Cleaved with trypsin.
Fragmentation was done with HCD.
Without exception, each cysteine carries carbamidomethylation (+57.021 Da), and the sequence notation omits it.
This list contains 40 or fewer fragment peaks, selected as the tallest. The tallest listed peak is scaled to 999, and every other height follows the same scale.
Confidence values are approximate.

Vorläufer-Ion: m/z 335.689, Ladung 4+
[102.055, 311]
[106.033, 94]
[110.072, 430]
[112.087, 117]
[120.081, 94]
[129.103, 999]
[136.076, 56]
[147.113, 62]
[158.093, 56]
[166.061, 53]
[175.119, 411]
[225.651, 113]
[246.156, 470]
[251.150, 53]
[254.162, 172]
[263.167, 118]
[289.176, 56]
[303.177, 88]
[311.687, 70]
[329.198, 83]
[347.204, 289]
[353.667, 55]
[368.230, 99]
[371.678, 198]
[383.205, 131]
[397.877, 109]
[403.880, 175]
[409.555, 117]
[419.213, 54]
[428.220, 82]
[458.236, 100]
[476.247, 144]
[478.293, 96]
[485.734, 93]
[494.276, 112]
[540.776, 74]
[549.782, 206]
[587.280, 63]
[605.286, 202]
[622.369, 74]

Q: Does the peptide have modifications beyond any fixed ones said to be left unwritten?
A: The answer is no.

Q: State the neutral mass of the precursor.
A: 1338.727 Da, i.e. (m/z − 1.00728) × 4.

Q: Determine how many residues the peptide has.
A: 11 residues.

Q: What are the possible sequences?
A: IKKDIHEETAR
Assignment confidence: 99%
Other candidates: none found

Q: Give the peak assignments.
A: 175.119 -> y1; 246.156 -> y2; 347.204 -> y3; 476.247 -> y4; 605.286 -> y5; 371.678 -> y6(2+); 428.220 -> y7(2+); 485.734 -> y8(2+); 549.782 -> y9(2+); 409.555 -> y10(3+); 368.230 -> b6(2+); 158.093 -> y1-17; 458.236 -> y4-18; 587.280 -> y5-18; 419.213 -> y7-18(2+); 540.776 -> y9-18(2+); 251.150 -> internal IH; 494.276 -> internal KDIH; 102.055 -> E immonium; 110.072 -> H immonium; 112.087 -> R-17 immonium

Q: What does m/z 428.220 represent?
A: m/z 428.220 is assigned as y7(2+), that is, the last 7 residues (IHEETAR), charge 2+.

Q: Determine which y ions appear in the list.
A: y1, y2, y3, y4, y5, y6, y7, y8, y9 and y10.